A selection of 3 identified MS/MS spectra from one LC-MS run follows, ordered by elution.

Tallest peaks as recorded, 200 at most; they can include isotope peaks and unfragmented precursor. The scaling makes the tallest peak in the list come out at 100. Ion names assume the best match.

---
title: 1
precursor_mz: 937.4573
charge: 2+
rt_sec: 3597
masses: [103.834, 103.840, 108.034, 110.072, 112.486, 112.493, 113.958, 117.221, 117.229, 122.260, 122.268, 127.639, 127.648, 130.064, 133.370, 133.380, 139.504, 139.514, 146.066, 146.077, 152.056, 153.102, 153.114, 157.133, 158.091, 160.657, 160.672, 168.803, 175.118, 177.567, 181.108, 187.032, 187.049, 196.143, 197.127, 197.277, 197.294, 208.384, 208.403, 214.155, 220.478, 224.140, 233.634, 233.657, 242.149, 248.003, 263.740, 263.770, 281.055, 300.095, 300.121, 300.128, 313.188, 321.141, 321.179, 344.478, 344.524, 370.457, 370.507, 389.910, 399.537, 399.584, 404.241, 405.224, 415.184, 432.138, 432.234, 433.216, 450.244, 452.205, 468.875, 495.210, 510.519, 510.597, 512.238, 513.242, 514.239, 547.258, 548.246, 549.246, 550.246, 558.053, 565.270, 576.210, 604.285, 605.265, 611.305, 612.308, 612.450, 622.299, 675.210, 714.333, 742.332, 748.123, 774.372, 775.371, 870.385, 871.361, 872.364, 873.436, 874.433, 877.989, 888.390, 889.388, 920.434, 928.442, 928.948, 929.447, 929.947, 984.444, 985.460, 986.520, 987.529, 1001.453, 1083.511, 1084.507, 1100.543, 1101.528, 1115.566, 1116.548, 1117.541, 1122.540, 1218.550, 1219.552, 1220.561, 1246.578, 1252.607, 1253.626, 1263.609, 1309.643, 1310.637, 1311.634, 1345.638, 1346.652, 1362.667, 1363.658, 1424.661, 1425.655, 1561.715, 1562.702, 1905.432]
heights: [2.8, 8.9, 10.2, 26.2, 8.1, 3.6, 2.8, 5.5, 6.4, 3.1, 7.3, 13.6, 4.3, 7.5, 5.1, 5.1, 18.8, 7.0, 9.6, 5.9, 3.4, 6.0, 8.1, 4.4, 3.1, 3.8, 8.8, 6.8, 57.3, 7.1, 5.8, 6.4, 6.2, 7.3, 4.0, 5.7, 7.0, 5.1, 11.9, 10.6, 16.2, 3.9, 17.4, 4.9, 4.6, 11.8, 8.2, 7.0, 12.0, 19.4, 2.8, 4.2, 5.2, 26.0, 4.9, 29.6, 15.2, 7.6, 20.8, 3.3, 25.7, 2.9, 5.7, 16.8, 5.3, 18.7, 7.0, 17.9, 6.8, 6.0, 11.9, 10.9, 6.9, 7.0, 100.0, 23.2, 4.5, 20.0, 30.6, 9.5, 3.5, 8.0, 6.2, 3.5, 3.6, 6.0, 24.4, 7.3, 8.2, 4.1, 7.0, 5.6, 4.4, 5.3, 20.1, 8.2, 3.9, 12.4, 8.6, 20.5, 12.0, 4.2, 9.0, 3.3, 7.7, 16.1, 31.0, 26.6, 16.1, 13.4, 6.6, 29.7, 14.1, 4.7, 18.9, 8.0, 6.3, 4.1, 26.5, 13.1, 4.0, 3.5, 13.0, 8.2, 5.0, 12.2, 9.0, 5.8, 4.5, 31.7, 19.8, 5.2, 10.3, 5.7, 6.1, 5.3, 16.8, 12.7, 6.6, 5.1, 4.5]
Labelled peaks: 175.118 [y1+]; 415.184 [y3+]; 512.238 [y4+]; 611.305 [y5+]; 774.372 [y6+]; 873.436 [y7+]; 986.520 [y8+]; 1115.566 [y9+]; 1252.607 [y10+]; 1309.643 [y11+]; 1424.661 [y12+]; 1561.715 [y13+]; 242.149 [b2+]; 313.188 [b3+]; 450.244 [b4+]; 565.270 [b5+]; 622.299 [b6+]; 888.390 [b8+]; 1100.543 [b10+]; 1263.609 [b11+]; 1362.667 [b12+]; 158.091 [y1-NH3+]; 495.210 [y4-NH3+]; 224.140 [b2-H2O+]; 432.234 [b4-H2O+]; 433.216 [b4-NH3+]; 547.258 [b5-H2O+]; 548.246 [b5-NH3+]; 604.285 [b6-H2O+]; 605.265 [b6-NH3+]; 742.332 [b7-NH3+]; 870.385 [b8-H2O+]; 871.361 [b8-NH3+]; 984.444 [b9-NH3+]; 1083.511 [b10-NH3+]; 1246.578 [b11-NH3+]; 1345.638 [b12-NH3+]; 214.155 [a2+]; 928.442 [prec-H2O++]; 928.948 [prec-NH3++]; 197.127 [int VP]; 110.072 [immonium H]; 513.242 [y4+ isotope]; 549.246 [b5-NH3+ isotope]; 550.246 [b5-NH3+ 2nd isotope]; 612.308 [y5+ isotope]; 775.371 [y6+ isotope]; 872.364 [b8-NH3+ isotope]; 874.433 [y7+ isotope]; 889.388 [b8+ isotope]; 929.447 [prec-NH3++ isotope]; 929.947 [prec-NH3++ 2nd isotope]; 987.529 [y8+ isotope]; 1084.507 [b10-NH3+ isotope]; 1310.637 [y11+ isotope]; 1311.634 [y11+ 2nd isotope]; 1346.652 [b12-NH3+ isotope]; 1425.655 [y12+ isotope]
Putative peptide: QLAHDGHELVYVPCHR, 0.99
Error: -2.8 ppm; From protein: Glycerol-3-phosphate acyltransferase (plsB, P58130); Position in protein: 292-307; Neutral mass: 1872.900 Da; Residues whose order the peaks leave open: Q1-L2, C14-H15

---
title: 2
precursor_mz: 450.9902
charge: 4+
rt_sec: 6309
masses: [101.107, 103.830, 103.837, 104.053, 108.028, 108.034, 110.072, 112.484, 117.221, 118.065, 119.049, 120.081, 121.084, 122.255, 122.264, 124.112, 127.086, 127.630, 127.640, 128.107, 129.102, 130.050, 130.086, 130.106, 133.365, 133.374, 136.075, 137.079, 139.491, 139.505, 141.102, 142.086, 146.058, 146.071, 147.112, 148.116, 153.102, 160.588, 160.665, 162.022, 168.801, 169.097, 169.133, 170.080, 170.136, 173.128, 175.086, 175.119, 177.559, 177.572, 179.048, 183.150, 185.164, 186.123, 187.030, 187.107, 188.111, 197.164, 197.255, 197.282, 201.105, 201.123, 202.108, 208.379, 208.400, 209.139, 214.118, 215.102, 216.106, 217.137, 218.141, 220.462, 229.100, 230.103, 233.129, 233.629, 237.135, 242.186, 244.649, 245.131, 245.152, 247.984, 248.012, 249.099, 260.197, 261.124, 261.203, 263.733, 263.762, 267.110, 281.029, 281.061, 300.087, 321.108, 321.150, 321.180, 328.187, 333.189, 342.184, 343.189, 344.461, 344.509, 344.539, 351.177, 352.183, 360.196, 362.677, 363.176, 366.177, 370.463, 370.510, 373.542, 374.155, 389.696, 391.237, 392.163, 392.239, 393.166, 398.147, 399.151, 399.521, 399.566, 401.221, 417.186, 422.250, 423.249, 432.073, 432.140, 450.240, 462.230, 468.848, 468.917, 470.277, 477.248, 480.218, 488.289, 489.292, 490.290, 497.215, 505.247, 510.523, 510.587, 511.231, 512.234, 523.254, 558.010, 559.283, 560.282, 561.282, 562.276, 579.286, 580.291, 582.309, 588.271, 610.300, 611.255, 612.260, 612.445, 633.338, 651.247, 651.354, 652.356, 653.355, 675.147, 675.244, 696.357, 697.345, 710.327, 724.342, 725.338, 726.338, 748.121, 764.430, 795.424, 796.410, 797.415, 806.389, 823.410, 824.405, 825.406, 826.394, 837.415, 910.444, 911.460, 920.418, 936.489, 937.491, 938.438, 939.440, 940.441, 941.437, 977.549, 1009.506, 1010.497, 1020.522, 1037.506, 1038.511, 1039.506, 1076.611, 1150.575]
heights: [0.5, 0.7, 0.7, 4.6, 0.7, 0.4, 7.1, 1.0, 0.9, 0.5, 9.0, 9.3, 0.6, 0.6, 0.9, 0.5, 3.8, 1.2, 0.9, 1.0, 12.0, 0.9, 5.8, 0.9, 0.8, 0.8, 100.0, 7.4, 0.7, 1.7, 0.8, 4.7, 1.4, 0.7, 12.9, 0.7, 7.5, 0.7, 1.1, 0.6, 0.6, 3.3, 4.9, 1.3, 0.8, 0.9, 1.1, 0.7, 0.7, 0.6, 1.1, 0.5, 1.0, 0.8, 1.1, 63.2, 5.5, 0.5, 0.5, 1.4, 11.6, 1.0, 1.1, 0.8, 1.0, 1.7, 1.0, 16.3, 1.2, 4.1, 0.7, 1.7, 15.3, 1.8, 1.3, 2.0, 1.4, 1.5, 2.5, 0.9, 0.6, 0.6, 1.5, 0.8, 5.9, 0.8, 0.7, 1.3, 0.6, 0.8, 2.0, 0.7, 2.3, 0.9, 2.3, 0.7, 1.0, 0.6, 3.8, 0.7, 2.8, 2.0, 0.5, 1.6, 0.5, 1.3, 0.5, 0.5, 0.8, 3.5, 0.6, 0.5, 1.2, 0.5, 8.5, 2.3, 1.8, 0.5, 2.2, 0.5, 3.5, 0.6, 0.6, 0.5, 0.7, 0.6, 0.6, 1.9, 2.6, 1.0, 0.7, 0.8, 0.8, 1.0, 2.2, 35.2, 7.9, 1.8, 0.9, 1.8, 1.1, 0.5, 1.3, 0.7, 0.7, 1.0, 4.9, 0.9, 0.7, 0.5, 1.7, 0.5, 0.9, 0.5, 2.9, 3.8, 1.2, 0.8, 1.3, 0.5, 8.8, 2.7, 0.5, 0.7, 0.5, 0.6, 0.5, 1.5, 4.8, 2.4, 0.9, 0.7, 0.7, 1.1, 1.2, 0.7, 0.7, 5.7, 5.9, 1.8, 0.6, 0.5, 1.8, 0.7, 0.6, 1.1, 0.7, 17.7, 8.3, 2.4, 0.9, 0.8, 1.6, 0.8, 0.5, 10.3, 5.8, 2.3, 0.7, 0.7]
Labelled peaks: 147.112 [y1+]; 260.197 [y2+]; 391.237 [y3+]; 488.289 [y4+]; 244.649 [y4++]; 651.354 [y5+]; 764.430 [y6+]; 977.549 [y8+]; 1076.611 [y9+]; 215.102 [b2+]; 328.187 [b3+]; 588.271 [b5+]; 824.405 [b7+]; 938.438 [b8+]; 1037.506 [b9+]; 129.102 [y1-H2O+]; 130.086 [y1-NH3+]; 242.186 [y2-H2O+]; 470.277 [y4-H2O+]; 806.389 [b7-H2O+]; 920.418 [b8-H2O+]; 697.345 [b12-NH3++]; 187.107 [a2+]; 910.444 [a8+]; 1009.506 [a9+]; 186.123 [int VN-CO]; 201.105 [int PM-CO]; 209.139 [int HV-CO]; 214.118 [int VN]; 217.137 [int LM-CO]; 229.100 [int PM]; 233.129 [int YP-CO]; 237.135 [int HV]; 245.131 [int LM]; 249.099 [int EH-H2O]; 261.124 [int YP]; 267.110 [int EH]; 342.184 [int PML]; 351.177 [int HVN]; 366.177 [int EHV]; 392.163 [int YPM]; 398.147 [int MEH]; 480.218 [int EHVN]; 497.215 [int MEHV]; 505.247 [int LYPM]; 511.231 [int LMEH]; 101.107 [immonium K]; 104.053 [immonium M]; 110.072 [immonium H]; 136.075 [immonium Y]; 130.106 [y1-H2O+ isotope]; 137.079 [immonium Y isotope]; 148.116 [y1+ isotope]; 188.111 [a2+ isotope]; 202.108 [int PM-CO isotope]; 216.106 [b2+ isotope]; 218.141 [int LM-CO isotope]; 230.103 [int PM isotope]; 245.152 [y4++ isotope]; 261.203 [y2+ isotope]; 343.189 [int PML isotope]; 352.183 [int HVN isotope]; 392.239 [y3+ isotope]; 393.166 [int YPM isotope]; 399.151 [int MEH isotope]; 489.292 [y4+ isotope]; 512.234 [int LMEH isotope]; 652.356 [y5+ isotope]; 653.355 [y5+ 2nd isotope]; 825.406 [b7+ isotope]; 939.440 [b8+ isotope]; 940.441 [b8+ 2nd isotope]; 941.437 [b8+ 3rd isotope]; 1038.511 [b9+ isotope]; 1039.506 [b9+ 2nd isotope]
Putative peptide: DVLMEHVNVLYPMLK, 0.99
Error: +0.2 ppm; From protein: Glycerol-3-phosphate acyltransferase (plsB, P58130); Position in protein: 636-650; Neutral mass: 1799.932 Da; Residues whose order the peaks leave open: D1-V2, M4-E5

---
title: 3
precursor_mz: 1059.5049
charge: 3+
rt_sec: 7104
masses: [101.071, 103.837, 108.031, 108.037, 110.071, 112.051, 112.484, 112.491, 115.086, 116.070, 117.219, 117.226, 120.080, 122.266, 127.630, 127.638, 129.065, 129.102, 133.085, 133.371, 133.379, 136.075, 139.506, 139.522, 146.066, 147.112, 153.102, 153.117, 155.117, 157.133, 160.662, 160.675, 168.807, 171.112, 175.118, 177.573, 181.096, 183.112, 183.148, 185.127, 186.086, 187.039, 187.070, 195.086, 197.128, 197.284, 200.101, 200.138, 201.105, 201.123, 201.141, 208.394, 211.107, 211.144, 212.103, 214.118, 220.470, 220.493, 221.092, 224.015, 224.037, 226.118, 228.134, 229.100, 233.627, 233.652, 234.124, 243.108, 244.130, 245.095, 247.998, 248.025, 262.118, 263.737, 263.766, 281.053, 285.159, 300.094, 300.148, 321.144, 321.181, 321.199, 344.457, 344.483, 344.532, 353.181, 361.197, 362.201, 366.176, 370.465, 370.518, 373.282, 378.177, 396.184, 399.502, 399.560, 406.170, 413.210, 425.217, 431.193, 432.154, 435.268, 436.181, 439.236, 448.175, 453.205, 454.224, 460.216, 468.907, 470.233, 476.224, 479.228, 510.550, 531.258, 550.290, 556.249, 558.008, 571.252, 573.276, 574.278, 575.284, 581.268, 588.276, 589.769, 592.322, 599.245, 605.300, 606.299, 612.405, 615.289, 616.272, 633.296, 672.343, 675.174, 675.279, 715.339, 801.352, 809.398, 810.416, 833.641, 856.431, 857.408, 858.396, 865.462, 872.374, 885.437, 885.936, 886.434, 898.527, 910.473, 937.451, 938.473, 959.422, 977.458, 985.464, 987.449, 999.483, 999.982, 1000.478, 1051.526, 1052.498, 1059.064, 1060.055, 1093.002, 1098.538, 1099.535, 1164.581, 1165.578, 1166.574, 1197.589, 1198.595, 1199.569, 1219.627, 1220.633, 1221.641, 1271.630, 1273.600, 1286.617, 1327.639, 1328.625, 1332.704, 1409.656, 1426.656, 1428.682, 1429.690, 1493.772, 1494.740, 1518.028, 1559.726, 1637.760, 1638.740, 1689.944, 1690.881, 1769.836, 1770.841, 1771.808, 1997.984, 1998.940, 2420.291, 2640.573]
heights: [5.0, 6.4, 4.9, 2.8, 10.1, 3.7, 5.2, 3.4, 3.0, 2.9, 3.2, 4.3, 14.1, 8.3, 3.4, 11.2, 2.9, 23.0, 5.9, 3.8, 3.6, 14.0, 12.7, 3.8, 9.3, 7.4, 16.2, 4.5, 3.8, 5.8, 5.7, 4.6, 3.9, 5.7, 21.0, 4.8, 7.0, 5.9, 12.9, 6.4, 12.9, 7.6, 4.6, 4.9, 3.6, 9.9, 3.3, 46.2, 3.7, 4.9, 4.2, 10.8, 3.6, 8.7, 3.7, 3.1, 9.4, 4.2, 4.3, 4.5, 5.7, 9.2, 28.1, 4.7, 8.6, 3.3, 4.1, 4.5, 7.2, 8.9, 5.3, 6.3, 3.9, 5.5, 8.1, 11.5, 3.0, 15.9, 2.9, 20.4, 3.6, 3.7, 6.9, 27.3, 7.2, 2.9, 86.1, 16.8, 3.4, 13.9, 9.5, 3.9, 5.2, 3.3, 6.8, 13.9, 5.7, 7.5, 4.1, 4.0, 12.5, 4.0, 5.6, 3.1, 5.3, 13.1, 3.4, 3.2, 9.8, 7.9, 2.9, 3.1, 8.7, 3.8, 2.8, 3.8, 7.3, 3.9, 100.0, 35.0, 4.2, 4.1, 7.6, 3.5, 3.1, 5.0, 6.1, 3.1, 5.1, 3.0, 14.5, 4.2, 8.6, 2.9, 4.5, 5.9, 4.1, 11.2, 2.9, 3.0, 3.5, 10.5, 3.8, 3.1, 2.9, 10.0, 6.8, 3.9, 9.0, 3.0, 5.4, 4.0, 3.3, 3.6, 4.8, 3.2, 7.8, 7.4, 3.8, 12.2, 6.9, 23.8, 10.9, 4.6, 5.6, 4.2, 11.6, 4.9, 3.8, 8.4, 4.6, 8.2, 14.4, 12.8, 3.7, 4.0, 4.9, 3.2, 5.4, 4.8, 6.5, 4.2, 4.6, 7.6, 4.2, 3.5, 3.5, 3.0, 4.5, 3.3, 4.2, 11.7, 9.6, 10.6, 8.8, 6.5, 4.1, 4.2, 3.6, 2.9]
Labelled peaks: 175.118 [y1+]; 361.197 [y2+]; 476.224 [y3+]; 573.276 [y4+]; 672.343 [y5+]; 809.398 [y6+]; 937.451 [y7+]; 1164.581 [y9+]; 1327.639 [y10+]; 1428.682 [y11+]; 1559.726 [y12+]; 1769.836 [y14+]; 885.437 [y14++]; 1997.984 [y16+]; 999.483 [y16++]; 228.134 [b2+]; 285.159 [b3+]; 413.210 [b4+]; 470.233 [b5+]; 633.296 [b6+]; 556.249 [y4-NH3+]; 211.107 [b2-NH3+]; 396.184 [b4-NH3+]; 453.205 [b5-NH3+]; 615.289 [b6-H2O+]; 616.272 [b6-NH3+]; 715.339 [b7-NH3+]; 200.138 [a2+]; 605.300 [a6+]; 171.112 [int LG]; 183.148 [int PL-CO]; 186.086 [int GQ]; 187.070 [int GE]; 197.128 [int VP]; 201.105 [int PM-CO]; 211.144 [int PL]; 214.118 [int VN]; 221.092 [int GY]; 229.100 [int PM]; 234.124 [int NF-CO]; 243.108 [int NQ]; 262.118 [int NF]; 406.170 [int GQGY]; 431.193 [int FGEP]; 439.236 [int PMPL]; 101.071 [immonium Q]; 110.071 [immonium H]; 120.080 [immonium F]; 136.075 [immonium Y]; 201.141 [a2+ isotope]; 362.201 [y2+ isotope]; 574.278 [y4+ isotope]; 575.284 [y4+ 2nd isotope]; 606.299 [a6+ isotope]; 885.936 [y14++ isotope]; 886.434 [y14++ 2nd isotope]; 999.982 [y16++ isotope]; 1000.478 [y16++ 2nd isotope]; 1165.578 [y9+ isotope]; 1166.574 [y9+ 2nd isotope]; 1429.690 [y11+ isotope]; 1770.841 [y14+ isotope]
Putative peptide: NLGQGYVNFGEPMPLMTYLNQHVPDWR, 0.99
Error: -2.5 ppm; From protein: Glycerol-3-phosphate acyltransferase (plsB, P58130); Position in protein: 461-487; Neutral mass: 3175.493 Da; Residues whose order the peaks leave open: N1-L2, V7-E11, P12-M13, P14-L15, L19-N20

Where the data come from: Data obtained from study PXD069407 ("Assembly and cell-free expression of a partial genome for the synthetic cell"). Recorded for this sample: material: cell-free expression reaction (PURE system); time: 16 h at 37 °C; extract: tryptic digest. The protease here was trypsin. The instrument was Q Exactive.